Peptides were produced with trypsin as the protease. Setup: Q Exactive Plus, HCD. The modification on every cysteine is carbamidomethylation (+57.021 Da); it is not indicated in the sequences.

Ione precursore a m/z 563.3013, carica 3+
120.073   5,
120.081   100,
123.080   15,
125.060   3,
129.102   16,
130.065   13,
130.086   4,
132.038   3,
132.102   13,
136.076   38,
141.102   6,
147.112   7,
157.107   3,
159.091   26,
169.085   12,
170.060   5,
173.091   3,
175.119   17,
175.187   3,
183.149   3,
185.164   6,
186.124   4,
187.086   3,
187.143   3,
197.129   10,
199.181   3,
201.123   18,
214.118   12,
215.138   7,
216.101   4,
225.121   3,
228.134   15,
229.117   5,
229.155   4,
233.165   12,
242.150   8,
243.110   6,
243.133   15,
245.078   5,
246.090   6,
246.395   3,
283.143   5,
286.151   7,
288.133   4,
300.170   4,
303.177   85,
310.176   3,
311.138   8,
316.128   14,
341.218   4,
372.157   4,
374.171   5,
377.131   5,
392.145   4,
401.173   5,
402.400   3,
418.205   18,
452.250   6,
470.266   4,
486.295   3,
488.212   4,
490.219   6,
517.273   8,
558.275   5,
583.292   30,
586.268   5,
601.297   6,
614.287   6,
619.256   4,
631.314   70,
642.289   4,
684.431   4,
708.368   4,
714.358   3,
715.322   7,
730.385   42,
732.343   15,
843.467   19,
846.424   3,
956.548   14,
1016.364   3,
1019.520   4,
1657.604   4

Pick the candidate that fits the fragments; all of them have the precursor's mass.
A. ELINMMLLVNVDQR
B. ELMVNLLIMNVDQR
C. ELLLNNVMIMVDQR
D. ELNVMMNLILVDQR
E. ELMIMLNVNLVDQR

It is A, ELINMMLLVNVDQR.

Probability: 99%
Interpreted peaks: y2 (303.177), y5 (631.314), y6 (730.385), b5-H2O (583.292), y7 (843.467), y3 (418.205), y1 (175.119), int IN (228.134), b2 (243.133), b6 (732.343), y8 (956.548), int VN (214.118), y4 (517.273), a2 (215.138), b6-NH3 (715.322), y2-NH3 (286.151), b5 (601.297), y5-NH3 (614.287), int NM (246.090), b4-H2O (452.250), y3-NH3 (401.173), int NMM (377.131), int VN-CO (186.124), b4 (470.266), int LIN (341.218), y1-H2O (157.107), b2-H2O (225.121)